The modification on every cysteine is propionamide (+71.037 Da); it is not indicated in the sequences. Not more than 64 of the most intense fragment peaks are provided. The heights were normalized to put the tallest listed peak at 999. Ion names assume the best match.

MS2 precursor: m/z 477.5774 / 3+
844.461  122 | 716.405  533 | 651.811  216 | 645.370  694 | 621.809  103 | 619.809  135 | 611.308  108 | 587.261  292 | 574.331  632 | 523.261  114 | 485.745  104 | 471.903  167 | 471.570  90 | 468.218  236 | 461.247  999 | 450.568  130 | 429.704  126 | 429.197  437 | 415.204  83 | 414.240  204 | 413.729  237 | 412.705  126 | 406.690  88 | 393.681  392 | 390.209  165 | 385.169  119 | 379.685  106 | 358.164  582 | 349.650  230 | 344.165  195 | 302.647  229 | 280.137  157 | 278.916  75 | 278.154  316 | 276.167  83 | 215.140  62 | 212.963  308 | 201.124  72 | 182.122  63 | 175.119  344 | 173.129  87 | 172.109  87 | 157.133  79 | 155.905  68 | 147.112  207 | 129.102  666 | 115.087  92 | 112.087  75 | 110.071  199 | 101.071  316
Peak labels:
175.12  y1+
390.21  y3+
461.25  y4+
574.33  y5+
645.37  y6+
716.41  y7+
844.46  y8+
651.81  y12++
587.26  b5+
358.16  b6++
393.68  b7++
429.20  b8++
485.75  b9++
413.73  y8-H2O++
523.26  b5-CH4SO+
349.65  b6-NH3++
385.17  b7-NH3++
471.57  p-H2O+++
471.90  p-NH3+++
101.07  imm Q
110.07  imm H
112.09  imm R-NH3
Best match: KSM[+15.9949]SHQAAIASQR (confidence 99%)
Chemical formula: C57H99N21O20S; Matched intensity: 62%; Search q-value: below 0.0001; Protein: VPS26, retromer complex component B (VPS26B, A0AAA9S6K1); Location: 301-313; Taxon: Bos taurus; Precursor neutral mass: 1429.710 Da; Residues the ladder does not order: S2-H5, S11-Q12

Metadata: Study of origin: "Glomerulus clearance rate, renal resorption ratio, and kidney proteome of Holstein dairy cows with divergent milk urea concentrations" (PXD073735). Sample origin: Bos taurus. Recorded for this sample: strain: German Holstein; material: kidney cortex and medulla; medium: total mixed ration, 15% crude protein. The protein sample was treated with trypsin for digestion. Mass spectrometer used: Q Exactive HF.